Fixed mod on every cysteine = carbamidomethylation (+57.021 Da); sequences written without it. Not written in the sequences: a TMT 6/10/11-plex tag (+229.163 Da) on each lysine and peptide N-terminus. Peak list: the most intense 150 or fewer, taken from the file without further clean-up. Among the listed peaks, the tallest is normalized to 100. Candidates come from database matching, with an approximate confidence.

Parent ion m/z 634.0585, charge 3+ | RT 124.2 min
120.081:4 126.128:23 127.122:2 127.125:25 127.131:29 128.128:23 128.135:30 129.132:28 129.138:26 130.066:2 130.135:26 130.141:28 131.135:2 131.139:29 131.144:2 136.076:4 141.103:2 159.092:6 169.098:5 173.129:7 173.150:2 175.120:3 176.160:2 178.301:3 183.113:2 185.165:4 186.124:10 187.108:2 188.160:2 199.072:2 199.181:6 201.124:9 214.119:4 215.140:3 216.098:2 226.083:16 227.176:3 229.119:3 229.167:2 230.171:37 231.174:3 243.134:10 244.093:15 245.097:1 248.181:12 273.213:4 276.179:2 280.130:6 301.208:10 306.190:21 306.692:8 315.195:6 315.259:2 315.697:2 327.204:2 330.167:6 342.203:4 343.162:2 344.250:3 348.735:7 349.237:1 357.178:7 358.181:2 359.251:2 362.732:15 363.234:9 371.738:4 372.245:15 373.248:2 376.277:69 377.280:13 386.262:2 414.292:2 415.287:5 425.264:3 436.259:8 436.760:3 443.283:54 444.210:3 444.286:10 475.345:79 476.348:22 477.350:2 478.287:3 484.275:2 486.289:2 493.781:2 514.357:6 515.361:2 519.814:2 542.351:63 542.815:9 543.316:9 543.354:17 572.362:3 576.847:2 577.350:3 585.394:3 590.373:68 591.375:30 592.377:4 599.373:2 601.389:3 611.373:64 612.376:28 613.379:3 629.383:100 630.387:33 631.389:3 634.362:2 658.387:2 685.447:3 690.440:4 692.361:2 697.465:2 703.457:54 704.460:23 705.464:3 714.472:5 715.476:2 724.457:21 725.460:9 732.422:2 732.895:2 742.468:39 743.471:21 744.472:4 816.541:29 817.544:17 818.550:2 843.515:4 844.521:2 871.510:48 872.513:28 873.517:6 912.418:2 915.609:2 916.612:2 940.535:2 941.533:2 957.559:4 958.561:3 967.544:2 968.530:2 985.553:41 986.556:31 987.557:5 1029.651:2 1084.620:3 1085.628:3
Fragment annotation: y1 +K = 376.277; y2 +V = 475.345; y3 +D = 590.373; y4 +L = 703.457; y5 +L = 816.541; y6 +V = 915.609; y7 +N = 1029.651; b1 +A = 301.208; b2 +A = 372.245; b3 +A = 443.283; b4 +V = 542.351; b5 +S = 629.383; b6 +L = 742.468; b7 +E = 871.510; b8 +N = 985.553; b9 +V = 1084.620; y1-NH3 = 359.251; y3-H2O = 572.362; y4-H2O = 685.447; b5-H2O = 611.373; b6-H2O = 724.457; b8-H2O = 967.544; b8-NH3 = 968.530; a1 = 273.213; a2 = 344.250; a3 = 415.287; a4 = 514.357; a5 = 601.389; a6 = 714.472; a7 = 843.515; a8 = 957.559; VS-H2O internal = 169.098; SL-CO internal = 173.129; SL-H2O internal = 183.113; NV-CO internal = 186.124; VS internal = 187.108; LL-CO internal = 199.181; SL internal = 201.124; NV internal = 214.119; LE-CO internal = 215.140; EN-CO internal = 216.098; EN-H2O internal = 226.083; LL internal = 227.176; LD internal = 229.119; LE internal = 243.134; EN internal = 244.093; NVL internal = 327.204; SLE internal = 330.167; LLD internal = 342.203; ENV internal = 343.162; LEN internal = 357.178; SLEN internal = 444.210; cleaved tag = 230.171; reporter = 126.128; reporter = 127.122; reporter = 127.125; reporter = 127.131; reporter = 128.128; reporter = 128.135; reporter = 129.132; reporter = 129.138; reporter = 130.135; reporter = 130.141; reporter = 131.135; reporter = 131.139; reporter = 131.144; cleaved tag M+1 = 231.174; EN internal M+1 = 245.097; LEN internal M+1 = 358.181; b2 M+1 = 373.248; y1 M+1 = 377.280; b3 M+1 = 444.286; y2 M+1 = 476.348; y2 M+2 = 477.350; a4 M+1 = 515.361; b4 M+1 = 543.354; y3 M+1 = 591.375; y3 M+2 = 592.377; b5-H2O M+1 = 612.376; b5-H2O M+2 = 613.379; b5 M+1 = 630.387; b5 M+2 = 631.389; y4 M+1 = 704.460; y4 M+2 = 705.464; a6 M+1 = 715.476; b6-H2O M+1 = 725.460; b6 M+1 = 743.471; b6 M+2 = 744.472; y5 M+1 = 817.544; y5 M+2 = 818.550; a7 M+1 = 844.521; b7 M+1 = 872.513; b7 M+2 = 873.517; y6 M+1 = 916.612; a8 M+1 = 958.561; b8 M+1 = 986.556; b8 M+2 = 987.557; b9 M+1 = 1085.628
Possible sequences:
- AAAVSLENVLLDVK (very strong)
Modified residues: only the fixed ones
Formula: C80[13C]8H152N18[15N]2O25
Precursor error: +4.7 ppm
Share of listed intensity explained: 88%

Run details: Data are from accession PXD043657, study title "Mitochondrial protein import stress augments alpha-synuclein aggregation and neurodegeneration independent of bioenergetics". Biological source: Mus musculus. Conditions of this sample: material: spinal cord, Triton X-100 insoluble fraction; extract: 0.5% Triton X-100 insoluble fraction. The enzyme used for digestion was trypsin. Acquisition instrument: Orbitrap Fusion Lumos.